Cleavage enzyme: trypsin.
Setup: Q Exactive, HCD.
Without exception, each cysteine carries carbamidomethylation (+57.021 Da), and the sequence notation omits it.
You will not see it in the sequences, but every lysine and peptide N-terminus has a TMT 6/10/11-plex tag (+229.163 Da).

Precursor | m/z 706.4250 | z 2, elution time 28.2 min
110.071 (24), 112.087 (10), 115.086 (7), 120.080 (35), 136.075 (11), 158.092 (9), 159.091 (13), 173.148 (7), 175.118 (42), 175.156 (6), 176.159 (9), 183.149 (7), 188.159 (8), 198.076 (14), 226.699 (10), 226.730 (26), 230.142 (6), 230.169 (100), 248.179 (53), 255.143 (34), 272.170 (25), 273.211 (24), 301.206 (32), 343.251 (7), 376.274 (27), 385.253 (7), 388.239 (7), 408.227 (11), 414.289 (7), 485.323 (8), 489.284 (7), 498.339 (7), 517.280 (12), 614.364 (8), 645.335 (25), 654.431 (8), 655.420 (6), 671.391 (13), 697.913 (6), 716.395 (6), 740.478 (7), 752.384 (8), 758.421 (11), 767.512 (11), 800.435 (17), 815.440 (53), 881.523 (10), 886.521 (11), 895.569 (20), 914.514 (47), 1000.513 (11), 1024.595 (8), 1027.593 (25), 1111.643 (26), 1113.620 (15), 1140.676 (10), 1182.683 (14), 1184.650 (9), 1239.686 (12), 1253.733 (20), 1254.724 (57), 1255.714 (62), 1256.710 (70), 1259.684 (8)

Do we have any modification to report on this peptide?
No modification to report.

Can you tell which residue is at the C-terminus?
Arginine, written R.

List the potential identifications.
ASEQLGVILPR
Confidence: 99%

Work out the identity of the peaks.
230.169 intact tag, 815.440 b_6, 914.514 b_7, 175.118 y_1, 255.143 y_2-17, 301.206 b_1, 1111.643 y_10, 272.170 y_2, 645.335 b_4, 1027.593 b_8, 273.211 a_1, 895.569 y_8, 517.280 b_3, 758.421 b_5, 886.521 a_7, 767.512 y_7, 112.087 imm. R-17, 1140.676 b_9, 158.092 y_1-17, 654.431 y_6, 388.239 b_2, 498.339 y_4, 385.253 y_3, 489.284 a_3, 697.913 precursor-17(2+)